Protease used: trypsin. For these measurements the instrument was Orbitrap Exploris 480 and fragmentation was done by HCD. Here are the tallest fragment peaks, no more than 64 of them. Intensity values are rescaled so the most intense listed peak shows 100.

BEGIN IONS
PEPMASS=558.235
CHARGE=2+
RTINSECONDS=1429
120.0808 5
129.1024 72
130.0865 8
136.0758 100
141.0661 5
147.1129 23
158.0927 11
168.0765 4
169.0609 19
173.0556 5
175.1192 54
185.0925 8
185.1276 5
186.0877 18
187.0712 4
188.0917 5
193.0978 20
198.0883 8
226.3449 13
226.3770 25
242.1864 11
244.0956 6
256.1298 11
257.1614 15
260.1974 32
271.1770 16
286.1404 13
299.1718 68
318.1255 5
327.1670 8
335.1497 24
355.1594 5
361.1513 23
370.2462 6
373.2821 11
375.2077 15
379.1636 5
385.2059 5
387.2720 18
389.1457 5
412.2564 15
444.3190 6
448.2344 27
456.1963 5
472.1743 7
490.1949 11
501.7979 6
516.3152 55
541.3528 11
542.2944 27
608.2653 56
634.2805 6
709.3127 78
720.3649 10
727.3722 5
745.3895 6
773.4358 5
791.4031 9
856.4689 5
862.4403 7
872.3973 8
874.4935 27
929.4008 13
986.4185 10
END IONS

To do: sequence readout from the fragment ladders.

Precursor record: m/z 558.235 | charge 2+ | neutral mass 1114.455 Da.

The y-ion series, read from the C-terminus, with a start of 19.018 (water plus a proton):
y1 175.1192: +156.1014 = R
y2 335.1497: +160.0305 = C(+57.02)
y3 448.2344: +113.0847 = L/I
y4 608.2653: +160.0309 = C(+57.02)
y5 709.3127: +101.0474 = T
y7 929.4008: +220.0881 = tentatively G + Y, order unknown
y8 986.4185: +57.0177 = G
Remaining mass between the last y ion and MH+: 129.04 = E

b series (read from the N-terminus; start 1.007, a proton):
b 187.0712: +186.0639 = tentatively W, or A + D, or E + G, order unknown
b 244.0956: +57.0244 = G

Given the precursor mass, the b ion at 244.0956 and the y ion at 709.3127 break bonds that are 163.06 apart: Y

The match is EGGYTC(+57.02)LC(+57.02)R (calculated mass 1114.454 Da). The masses do not tell L from I, so that choice is not read from the ladders.

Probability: 99%
Marked peaks: 136.0758 (immonium Y) | 709.3127 (y5) | 608.2653 (y4) | 175.1192 (y1) | 448.2344 (y3) | 335.1497 (y2) | 169.0609 (b2-18) | 929.4008 (y7) | 158.0927 (y1-17) | 490.1949 (b5-18) | 986.4185 (y8) | 244.0956 (b3) | 318.1255 (y2-17) | 379.1636 (int. GGYT) | 389.1457 (b4-18) | 355.1594 (y5^2) | 456.1963 (y7-18^2) | 187.0712 (b2)